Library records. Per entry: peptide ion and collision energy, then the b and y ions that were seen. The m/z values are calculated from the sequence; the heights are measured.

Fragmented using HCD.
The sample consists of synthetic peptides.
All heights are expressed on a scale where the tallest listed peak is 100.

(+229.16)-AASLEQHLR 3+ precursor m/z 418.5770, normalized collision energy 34
175.119	49	y1
213.135	15	y3(2+)
288.203	23	y2
301.207	10	b1
341.685	6	y5(2+)
372.244	28	b2
398.227	2	y6(2+)
425.262	36	y3
459.276	100	b3
553.320	61	y4
572.361	36	b4
682.363	22	y5
701.403	17	b5
829.462	5	b6

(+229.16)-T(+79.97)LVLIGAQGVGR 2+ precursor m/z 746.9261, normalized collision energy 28
175.119	22	y1
232.140	12	y2
388.230	12	y4
411.184	100	b1
516.289	10	y5
524.268	18	b2
587.326	15	y6
623.337	67	b3
644.347	90	y7
736.421	48	b4
757.432	57	y8
849.505	38	b5
870.516	87	y9
906.526	9	b6
969.584	46	y10
977.563	9	b7
1082.668	89	y11
1162.643	6	b9

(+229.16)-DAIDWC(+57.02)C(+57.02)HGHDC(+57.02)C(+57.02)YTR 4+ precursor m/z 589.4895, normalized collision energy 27
175.119	9	y1
276.167	5	y2
345.197	3	b1
416.234	37	b2
437.663	4	y6(2+)
439.230	8	y3
455.834	6	y10(3+)
494.547	2	b10(3+)
506.192	4	y7(2+)
509.178	12	y11(3+)
529.318	26	b3
532.889	10	b11(3+)
534.703	14	y8(2+)
571.204	57	y12(3+)
586.232	4	b12(3+)
599.261	12	y4
603.232	28	y9(2+)
609.547	19	y13(3+)
639.576	3	b13(3+)
644.345	100	b4
683.248	46	y10(2+)
741.316	7	b10(2+)
759.291	11	y5
763.263	49	y11(2+)
798.830	5	b11(2+)
830.425	13	b5
856.303	19	y12(2+)
874.318	6	y6
913.816	15	y13(2+)
990.455	4	b6
1068.399	4	y8

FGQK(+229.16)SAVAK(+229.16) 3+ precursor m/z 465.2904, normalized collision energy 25
205.097	6	b2
273.694	4	y3(2+)
333.156	9	b3
345.710	24	b4(2+)
376.276	27	y1
389.226	4	b5(2+)
424.745	20	b6(2+)
447.313	93	y2
474.279	9	b7(2+)
509.798	2	b8(2+)
531.358	21	y6(2+)
546.381	100	y3
595.387	4	y7(2+)
617.418	21	y4
623.898	5	y8(2+)
690.414	5	b4
704.450	21	y5
777.446	1	b5
848.483	5	b6

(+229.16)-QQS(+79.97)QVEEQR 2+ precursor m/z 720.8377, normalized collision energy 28
175.119	43	y1
303.178	100	y2
358.229	41	b1
432.220	47	y3
486.287	19	b2
561.263	27	y4
660.331	23	y5
788.390	44	y6
880.413	32	b5
1009.455	20	b6
1138.498	25	b7

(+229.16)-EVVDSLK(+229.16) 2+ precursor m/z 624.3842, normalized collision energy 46
359.213	100	b1
376.276	40	y1
458.281	59	b2
489.360	10	y2
557.350	16	b3
576.392	33	y3
672.377	51	b4
691.419	12	y4
759.409	14	b5
790.487	8	y5
872.493	3	b6
889.556	4	y6

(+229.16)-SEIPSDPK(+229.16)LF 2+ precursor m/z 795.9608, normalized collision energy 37
317.202	10	b1
446.245	79	b2
559.329	40	b3
636.428	4	y3
656.382	3	b4
656.879	11	b8(2+)
713.421	5	b9(2+)
733.481	100	y4
743.414	3	b5
848.508	2	y5
858.441	51	b6
935.540	2	y6
1032.593	18	y7
1145.677	2	y8

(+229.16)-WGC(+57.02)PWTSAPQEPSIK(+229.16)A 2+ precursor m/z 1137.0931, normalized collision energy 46
416.250	82	b1
447.313	71	y2
473.271	68	b2
560.397	18	y3
633.302	100	b3
647.429	10	y4
730.354	7	b4
744.482	48	y5
873.524	3	y6
916.434	16	b5
1017.481	10	b6
1098.636	5	y8
1104.513	7	b7

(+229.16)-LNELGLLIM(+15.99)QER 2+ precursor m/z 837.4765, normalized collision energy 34
175.119	92	y1
304.162	10	y2
343.254	94	b1
432.220	18	y3
457.297	40	b2
579.255	11	y4
586.340	100	b3
692.340	11	y5
699.424	59	b4
756.445	54	b5
869.529	79	b6
918.508	5	y7
975.529	23	y8
982.613	73	b7
1088.613	18	y9
1095.698	41	b8
1217.656	5	y10
1242.733	3	b9
1331.699	13	y11
1499.834	6	b11